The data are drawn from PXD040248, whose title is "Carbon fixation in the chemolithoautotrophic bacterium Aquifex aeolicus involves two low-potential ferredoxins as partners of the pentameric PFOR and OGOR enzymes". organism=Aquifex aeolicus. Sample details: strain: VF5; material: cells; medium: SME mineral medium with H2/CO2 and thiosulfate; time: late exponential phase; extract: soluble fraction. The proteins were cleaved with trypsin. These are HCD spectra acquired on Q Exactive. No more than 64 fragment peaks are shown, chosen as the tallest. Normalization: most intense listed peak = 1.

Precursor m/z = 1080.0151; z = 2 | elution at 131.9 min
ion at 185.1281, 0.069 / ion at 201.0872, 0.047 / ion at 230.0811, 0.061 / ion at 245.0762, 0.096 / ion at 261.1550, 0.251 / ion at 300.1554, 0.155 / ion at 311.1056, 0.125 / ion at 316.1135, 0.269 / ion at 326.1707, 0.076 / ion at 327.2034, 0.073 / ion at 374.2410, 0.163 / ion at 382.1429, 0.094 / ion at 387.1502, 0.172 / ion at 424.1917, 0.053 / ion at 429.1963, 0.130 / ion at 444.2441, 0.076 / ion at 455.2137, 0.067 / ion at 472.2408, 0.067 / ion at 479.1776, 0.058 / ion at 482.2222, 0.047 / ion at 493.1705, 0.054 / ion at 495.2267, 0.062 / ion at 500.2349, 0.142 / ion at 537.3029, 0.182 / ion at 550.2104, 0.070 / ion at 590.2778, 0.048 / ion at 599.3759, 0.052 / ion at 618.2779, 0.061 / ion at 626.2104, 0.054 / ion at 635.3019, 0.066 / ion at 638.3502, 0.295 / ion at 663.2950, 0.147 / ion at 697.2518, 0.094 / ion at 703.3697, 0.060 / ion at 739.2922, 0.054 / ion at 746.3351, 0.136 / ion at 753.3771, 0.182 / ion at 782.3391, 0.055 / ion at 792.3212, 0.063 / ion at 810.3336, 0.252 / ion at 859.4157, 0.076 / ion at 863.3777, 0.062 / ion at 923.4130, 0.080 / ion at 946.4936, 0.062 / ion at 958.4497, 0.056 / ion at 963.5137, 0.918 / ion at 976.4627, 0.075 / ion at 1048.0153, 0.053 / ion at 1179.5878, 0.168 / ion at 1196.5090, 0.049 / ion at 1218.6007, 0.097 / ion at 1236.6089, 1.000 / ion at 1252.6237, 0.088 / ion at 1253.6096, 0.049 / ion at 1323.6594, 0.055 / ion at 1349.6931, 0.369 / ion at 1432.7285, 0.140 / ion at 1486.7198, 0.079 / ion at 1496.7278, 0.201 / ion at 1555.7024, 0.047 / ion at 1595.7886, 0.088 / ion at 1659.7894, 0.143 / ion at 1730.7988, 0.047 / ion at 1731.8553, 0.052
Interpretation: LADEAYM[+15.9949]IGTDPLDTYLNK (confidence 99%)
Mods: oxidation on M7
Molecular formula: C95H147N21O34S
Theoretical neutral mass: 2158.0140 Da
Bond coverage: 14 of 18
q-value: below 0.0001
Measured neutral mass: 2158.016 Da
Ions assigned: 1236.61: y11 | 963.51: y8 | 1349.69: y12 | 638.35: y5 | 316.11: int(ADE) | 810.33: b7 | 261.16: y2 | 1496.73: y13 | 537.30: y4 | 753.38: y6 | 387.15: int(ADEA) | 1179.59: y10 | 374.24: y3 | 300.16: b3 | 663.30: b6 | 1659.79: y14 | 500.23: b5 | 1432.73: y13-CH4SO | 746.34: b7-CH4SO | 429.20: b4 | 311.11: int(YM[+15.9949]) | 1218.60: y11-H2O | 245.08: int(DE) | 382.14: int(AYM[+15.9949]) | 1595.79: y14-CH4SO | 923.41: b8 | 859.42: b8-CH4SO | 326.17: int(DPL) | 185.13: b2 | 472.24: a5 | 635.30: a6 | 792.32: b7-H2O | 946.49: y8-NH3 | 495.23: int(AYM[+15.9949]I) | 703.37: int(PLDTYL) | 479.18: int(DEAY) | 782.34: a7 | 1048.02: parent-CH4SO(2+) | 424.19: int(YM[+15.9949]I) | 1196.51: b11 | 590.28: int(PLDTY) | 201.09: int(EA) | 482.22: b5-H2O
Probable second peptide in the scan: ENTDDVYAGVEFFAGTPEAK [z=2] - 444.24: y4 | 1252.62: y12 | 1323.66: y13 | 1486.72: y14